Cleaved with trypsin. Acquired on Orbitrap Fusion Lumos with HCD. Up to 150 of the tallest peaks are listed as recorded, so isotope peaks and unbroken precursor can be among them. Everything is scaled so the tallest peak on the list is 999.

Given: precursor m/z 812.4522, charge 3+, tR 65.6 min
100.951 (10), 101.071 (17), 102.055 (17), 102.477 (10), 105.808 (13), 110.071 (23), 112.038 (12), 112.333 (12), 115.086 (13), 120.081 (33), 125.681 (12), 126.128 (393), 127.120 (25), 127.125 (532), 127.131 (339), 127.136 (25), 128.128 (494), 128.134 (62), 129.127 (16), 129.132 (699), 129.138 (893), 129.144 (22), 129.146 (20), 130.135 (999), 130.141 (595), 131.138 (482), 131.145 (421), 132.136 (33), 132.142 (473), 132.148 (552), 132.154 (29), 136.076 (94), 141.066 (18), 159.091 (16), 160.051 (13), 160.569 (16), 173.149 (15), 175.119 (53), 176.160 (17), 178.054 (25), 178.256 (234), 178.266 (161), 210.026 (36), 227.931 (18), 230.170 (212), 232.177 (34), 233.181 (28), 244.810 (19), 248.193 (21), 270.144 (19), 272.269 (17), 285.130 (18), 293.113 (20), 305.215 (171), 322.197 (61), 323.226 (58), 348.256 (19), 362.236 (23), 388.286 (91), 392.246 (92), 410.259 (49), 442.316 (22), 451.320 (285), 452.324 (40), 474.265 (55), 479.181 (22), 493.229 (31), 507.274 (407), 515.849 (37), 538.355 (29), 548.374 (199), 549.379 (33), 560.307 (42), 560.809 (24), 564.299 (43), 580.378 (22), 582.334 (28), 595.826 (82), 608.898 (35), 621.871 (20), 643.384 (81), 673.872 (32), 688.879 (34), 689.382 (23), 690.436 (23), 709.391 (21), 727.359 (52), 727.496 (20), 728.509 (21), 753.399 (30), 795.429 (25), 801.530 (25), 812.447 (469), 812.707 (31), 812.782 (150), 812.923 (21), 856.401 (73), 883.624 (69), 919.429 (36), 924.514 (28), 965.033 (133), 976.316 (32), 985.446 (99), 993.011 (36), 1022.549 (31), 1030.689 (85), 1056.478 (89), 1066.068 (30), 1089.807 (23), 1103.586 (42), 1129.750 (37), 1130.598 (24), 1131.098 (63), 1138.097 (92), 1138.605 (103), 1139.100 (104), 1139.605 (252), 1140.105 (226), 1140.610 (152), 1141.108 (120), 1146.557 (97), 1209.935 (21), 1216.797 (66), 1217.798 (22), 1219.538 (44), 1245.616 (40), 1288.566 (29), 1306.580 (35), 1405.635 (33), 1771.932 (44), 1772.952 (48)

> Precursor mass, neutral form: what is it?
By the relation M = (m/z − 1.00728) × 3, M is 2434.335 Da.

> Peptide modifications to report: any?
Yes. Reportable: a TMTpro tag on the N-terminus, deamidation on N2, a TMTpro tag on K12 and a TMTpro tag on K13.

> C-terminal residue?
That is lysine (K).

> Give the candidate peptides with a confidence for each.
[TMTpro]-SN[Deamidated]GYEEAYSVFK[TMTpro]K[TMTpro] [secure, 99%]

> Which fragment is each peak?
| m/z | ion |
|---|---|
| 102.055 | Imm-E |
| 120.081 | Imm-F |
| 126.128 | tag reporter |
| 127.120 | tag reporter |
| 127.125 | tag reporter |
| 127.131 | tag reporter |
| 127.136 | tag reporter |
| 128.128 | tag reporter |
| 128.134 | tag reporter |
| 129.127 | tag reporter |
| 129.132 | tag reporter |
| 129.138 | tag reporter |
| 129.144 | tag reporter |
| 129.146 | tag reporter |
| 130.135 | tag reporter |
| 130.141 | tag reporter |
| 131.138 | tag reporter |
| 131.145 | tag reporter |
| 132.136 | tag reporter |
| 132.142 | tag reporter |
| 132.148 | tag reporter |
| 132.154 | tag reporter |
| 136.076 | Imm-Y |
| 305.215 | cleaved tag |
| 392.246 | b1 |
| 442.316 | y2²⁺ |
| 451.320 | y1 |
| 452.324 | y1 isotope |
| 507.274 | b2 |
| 515.849 | y3²⁺ |
| 564.299 | b3 |
| 608.898 | y5²⁺ |
| 690.436 | y6²⁺ |
| 727.359 | b4 |
| 812.447 | parent³⁺ |
| 812.782 | parent³⁺ isotope |
| 856.401 | b5 |
| 883.624 | y2 |
| 965.033 | y11²⁺ |
| 985.446 | b6 |
| 993.011 | b12²⁺ |
| 1022.549 | y12²⁺ |
| 1030.689 | y3 |
| 1056.478 | b7 |
| 1129.750 | y4 |
| 1216.797 | y5 |
| 1217.798 | y5 isotope |
| 1219.538 | b8 |
| 1288.566 | b9-H2O |
| 1306.580 | b9 |
| 1405.635 | b10 |

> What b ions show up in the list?
b1, b2, b3, b4, b5, b6, b7, b8, b9, b10 and b12.

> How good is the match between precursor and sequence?
Theoretical m/z = 812.4473, thus error = +6.0 ppm.

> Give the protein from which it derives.
Platelet-activating factor acetylhydrolase IB subunit beta (Pafah1b1, P63005), residues 21 to 33.